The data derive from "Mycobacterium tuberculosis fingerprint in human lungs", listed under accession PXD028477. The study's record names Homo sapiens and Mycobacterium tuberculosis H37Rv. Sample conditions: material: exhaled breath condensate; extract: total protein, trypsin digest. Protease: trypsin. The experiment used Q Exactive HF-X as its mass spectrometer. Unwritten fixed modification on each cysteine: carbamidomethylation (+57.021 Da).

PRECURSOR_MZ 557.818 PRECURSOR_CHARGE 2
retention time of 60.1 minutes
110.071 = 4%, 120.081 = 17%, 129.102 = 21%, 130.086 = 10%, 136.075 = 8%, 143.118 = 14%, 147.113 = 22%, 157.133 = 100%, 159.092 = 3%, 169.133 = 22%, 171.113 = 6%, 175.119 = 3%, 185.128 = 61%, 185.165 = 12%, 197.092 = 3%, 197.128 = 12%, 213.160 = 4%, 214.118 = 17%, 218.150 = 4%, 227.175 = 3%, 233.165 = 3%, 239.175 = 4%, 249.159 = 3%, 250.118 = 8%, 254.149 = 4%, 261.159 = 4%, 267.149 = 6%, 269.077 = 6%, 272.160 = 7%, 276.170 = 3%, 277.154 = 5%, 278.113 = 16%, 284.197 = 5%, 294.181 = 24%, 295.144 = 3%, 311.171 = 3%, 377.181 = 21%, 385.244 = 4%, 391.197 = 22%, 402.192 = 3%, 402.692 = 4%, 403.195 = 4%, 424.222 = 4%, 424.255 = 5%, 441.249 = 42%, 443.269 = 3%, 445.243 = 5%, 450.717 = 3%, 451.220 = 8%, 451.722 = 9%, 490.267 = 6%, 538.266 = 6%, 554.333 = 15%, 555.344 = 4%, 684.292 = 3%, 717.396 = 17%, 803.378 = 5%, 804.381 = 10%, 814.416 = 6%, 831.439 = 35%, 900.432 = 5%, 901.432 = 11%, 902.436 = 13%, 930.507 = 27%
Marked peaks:
ion	m/z
immonium F	120.08
y1-H2O	129.10
y1-NH3	130.09
immonium Y	136.08
y1	147.11
a2	157.13
b2	185.13
int(LV-CO)	185.17
int(LV)	213.16
int(VN)	214.12
int(IF-CO)	233.17
int(NY-CO)	250.12
int(IF)	261.16
int(FF-CO)	267.15
y2-H2O	276.17
y2-NH3	277.15
int(NY)	278.11
b3	284.20
y2	294.18
int(FF)	295.14
int(VNY)	377.18
int(NYI)	391.20
y3-NH3	424.22
y3	441.25
int(LVNY)	490.27
int(NYIF)	538.27
y4	554.33
y5	717.40
y6-NH3	814.42
y6	831.44
y7	930.51
Best match: ALVNYIFFK, confident, 99%
Modified residues: none | Elemental formula: C57H83N11O12 | Calculated monoisotopic mass: 1113.6223 Da | Intensity explained: 73% | Cleavages seen: 7 of 8 | From protein: Alpha-1-antitrypsin (SERPINA1, P01009) | Location: 207-215 | Measured neutral mass: 1113.621 Da